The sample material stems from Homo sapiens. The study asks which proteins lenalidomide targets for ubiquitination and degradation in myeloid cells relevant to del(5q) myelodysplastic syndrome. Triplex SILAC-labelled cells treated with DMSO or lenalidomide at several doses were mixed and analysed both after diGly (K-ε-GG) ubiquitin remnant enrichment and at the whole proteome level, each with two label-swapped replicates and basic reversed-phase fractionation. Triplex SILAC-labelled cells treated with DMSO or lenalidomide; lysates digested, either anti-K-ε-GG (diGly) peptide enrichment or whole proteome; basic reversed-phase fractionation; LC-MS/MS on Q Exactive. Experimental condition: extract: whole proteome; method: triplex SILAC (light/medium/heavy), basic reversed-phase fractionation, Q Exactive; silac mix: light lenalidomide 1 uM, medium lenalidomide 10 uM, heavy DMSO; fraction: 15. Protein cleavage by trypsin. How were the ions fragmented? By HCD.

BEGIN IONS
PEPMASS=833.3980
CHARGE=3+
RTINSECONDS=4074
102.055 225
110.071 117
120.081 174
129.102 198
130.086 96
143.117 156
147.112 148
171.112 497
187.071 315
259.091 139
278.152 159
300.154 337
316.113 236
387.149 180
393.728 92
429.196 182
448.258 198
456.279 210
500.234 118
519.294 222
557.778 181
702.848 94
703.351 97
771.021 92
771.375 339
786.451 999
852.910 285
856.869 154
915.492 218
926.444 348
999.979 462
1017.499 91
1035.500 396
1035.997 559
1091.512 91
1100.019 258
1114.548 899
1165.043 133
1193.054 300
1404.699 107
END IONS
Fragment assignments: 786.451 -> y8+, 1035.997 -> y18++ 13C, 171.112 -> b2+, 999.979 -> y17++, 1035.500 -> y18++, 926.444 -> y16++, 771.375 -> y14++, 300.154 -> b3+, 187.071 -> internal GE, 1193.054 -> y21++, 852.910 -> y15++, 1100.019 -> y19++, 316.113 -> internal GEE, 102.055 -> imm(E), 519.294 -> y5+, 915.492 -> y9+, 448.258 -> y4+, 129.102 -> y1-H2O+, 429.196 -> b4+, 387.149 -> internal GEEA, 120.081 -> imm(F), 278.152 -> y2+, 143.117 -> a2+, 856.869 -> b14++, 147.112 -> y1+, 259.091 -> internal EE, 500.234 -> b5+, 110.071 -> imm(H), 1404.699 -> y13+, 703.351 -> y13++ 13C, 130.086 -> y1-NH3+, 702.848 -> y13++, 393.728 -> y8++, 1091.512 -> y19-NH3++
ID: LGEEAFFYHSNC(cam)KEPGIAGLMK
Assignment confidence: high
Alternative assignments: none
Mods: carbamidomethylation on C12; Theoretical neutral mass: 2497.1770 Da; Matched intensity: 84%; Precursor neutral mass: 2497.172 Da